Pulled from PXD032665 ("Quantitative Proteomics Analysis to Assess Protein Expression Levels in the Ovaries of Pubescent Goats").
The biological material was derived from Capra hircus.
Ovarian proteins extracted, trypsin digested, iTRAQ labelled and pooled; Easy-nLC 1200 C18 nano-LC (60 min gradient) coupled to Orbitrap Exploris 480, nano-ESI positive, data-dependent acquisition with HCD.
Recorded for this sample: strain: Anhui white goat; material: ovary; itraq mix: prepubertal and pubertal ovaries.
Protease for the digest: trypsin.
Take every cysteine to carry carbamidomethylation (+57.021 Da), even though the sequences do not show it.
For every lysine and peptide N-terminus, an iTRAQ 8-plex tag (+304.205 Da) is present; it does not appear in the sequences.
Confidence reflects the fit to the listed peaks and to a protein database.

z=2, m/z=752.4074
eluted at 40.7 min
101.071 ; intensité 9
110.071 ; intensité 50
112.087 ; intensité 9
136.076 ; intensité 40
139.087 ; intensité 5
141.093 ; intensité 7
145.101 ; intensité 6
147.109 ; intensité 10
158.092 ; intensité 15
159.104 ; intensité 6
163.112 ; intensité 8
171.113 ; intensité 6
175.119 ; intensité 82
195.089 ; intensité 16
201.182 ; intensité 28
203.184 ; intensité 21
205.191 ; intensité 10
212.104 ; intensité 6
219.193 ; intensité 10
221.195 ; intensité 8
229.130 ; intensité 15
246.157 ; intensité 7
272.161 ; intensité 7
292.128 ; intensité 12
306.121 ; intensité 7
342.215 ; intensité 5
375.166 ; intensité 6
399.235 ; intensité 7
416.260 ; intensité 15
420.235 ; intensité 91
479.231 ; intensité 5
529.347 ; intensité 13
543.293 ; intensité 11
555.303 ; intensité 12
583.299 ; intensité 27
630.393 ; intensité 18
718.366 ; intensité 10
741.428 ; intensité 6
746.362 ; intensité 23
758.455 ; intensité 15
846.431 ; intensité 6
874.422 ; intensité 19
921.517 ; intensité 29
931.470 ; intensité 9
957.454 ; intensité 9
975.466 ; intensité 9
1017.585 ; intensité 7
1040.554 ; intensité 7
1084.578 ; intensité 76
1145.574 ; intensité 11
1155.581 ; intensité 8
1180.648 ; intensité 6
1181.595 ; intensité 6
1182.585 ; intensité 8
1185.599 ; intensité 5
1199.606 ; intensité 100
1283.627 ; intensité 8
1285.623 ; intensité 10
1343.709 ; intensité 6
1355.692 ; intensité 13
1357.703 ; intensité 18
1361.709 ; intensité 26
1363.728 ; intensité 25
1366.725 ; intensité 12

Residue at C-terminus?
Arginine [R].

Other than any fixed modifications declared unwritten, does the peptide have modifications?
No, none to report.

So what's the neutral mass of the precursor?
Computed: 1502.800 Da. Method: (m/z − 1.00728) × 2.

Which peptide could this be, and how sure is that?
DYYQTLGLAR, very high, 99%

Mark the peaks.
101.071 (imm Q); 112.087 (imm R-NH3); 136.076 (imm Y); 158.092 (y1-NH3+); 171.113 (LG internal); 175.119 (y1+); 229.130 (y2-NH3+); 246.157 (y2+); 272.161 (TLG internal); 292.128 (YQ internal); 342.215 (y3-NH3+); 399.235 (y4-NH3+); 416.260 (y4+); 420.235 (b1+); 529.347 (y5+); 555.303 (a2+); 583.299 (b2+); 630.393 (y6+); 718.366 (a3+); 741.428 (y7-NH3+); 746.362 (b3+); 758.455 (y7+); 846.431 (a4+); 874.422 (b4+); 921.517 (y8+); 957.454 (b5-H2O+); 975.466 (b5+); 1084.578 (y9+); 1145.574 (b7+)